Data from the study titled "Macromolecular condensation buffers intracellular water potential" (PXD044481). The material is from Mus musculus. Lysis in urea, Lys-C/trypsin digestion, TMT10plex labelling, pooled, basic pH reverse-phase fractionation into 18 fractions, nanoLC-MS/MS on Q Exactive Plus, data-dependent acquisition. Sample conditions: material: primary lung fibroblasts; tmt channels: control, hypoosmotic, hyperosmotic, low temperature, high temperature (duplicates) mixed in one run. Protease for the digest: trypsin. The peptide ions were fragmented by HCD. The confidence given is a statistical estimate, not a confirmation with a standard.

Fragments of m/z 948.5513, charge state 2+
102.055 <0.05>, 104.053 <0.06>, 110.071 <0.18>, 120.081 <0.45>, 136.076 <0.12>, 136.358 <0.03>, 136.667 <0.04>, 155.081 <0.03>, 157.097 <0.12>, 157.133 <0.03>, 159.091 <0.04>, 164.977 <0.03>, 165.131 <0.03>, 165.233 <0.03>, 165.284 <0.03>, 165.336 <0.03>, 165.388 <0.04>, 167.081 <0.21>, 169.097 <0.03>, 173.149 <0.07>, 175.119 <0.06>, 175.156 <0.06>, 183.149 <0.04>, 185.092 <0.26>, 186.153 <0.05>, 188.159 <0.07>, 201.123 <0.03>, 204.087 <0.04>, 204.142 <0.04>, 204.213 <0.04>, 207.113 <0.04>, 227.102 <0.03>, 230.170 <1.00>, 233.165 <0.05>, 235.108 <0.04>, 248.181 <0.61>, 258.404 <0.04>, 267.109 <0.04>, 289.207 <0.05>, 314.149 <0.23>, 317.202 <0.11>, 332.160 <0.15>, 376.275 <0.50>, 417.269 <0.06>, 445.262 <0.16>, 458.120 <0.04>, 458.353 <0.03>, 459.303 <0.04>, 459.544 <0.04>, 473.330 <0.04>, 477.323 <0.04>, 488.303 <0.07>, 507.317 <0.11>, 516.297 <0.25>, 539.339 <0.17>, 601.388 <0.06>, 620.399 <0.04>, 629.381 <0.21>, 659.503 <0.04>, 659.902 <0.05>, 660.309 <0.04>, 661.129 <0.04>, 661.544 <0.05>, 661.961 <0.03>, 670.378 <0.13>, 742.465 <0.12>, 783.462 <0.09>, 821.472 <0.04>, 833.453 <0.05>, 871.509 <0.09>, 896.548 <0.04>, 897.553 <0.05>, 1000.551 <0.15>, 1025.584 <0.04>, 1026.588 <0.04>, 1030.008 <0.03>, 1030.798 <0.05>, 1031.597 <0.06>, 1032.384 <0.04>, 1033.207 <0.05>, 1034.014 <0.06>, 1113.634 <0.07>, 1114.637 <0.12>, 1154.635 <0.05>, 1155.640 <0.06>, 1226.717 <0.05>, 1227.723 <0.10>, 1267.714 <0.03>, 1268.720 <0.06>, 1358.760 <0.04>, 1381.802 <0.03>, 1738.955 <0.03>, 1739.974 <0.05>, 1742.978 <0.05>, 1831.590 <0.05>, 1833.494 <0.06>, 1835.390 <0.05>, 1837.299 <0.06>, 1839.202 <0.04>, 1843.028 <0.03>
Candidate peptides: {"[TMT6plex]-SQALIEELLMYK[TMT6plex]": "99%"}
Elemental formula: C81[13C]8H148N16[15N]2O24S
Calculated mass: 1895.0844 Da
Error: +1.9 ppm
Bonds covered: 11 of 11
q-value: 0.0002
Source protein: Regulation of nuclear pre-mRNA domain-containing protein 2 (Rprd2, Q6NXI6)
Location: 208-219
Protein's organism: Mus musculus
Precursor neutral mass: 1895.088 Da
Fragment ions:
- 102.055: E immonium
- 104.053: M immonium
- 136.076: Y immonium
- 230.170: whole tag
- 289.207: a1
- 317.202: b1
- 376.275: y1
- 417.269: a2
- 445.262: b2
- 488.303: a3
- 516.297: b3
- 539.339: y2
- 601.388: a4
- 629.381: b4
- 670.378: y3
- 742.465: b5
- 783.462: y4
- 871.509: b6
- 896.548: y5
- 1000.551: b7
- 1025.584: y6
- 1026.588: y6 M+1
- 1113.634: b8
- 1154.635: y7
- 1155.640: y7 M+1
- 1226.717: b9
- 1267.714: y8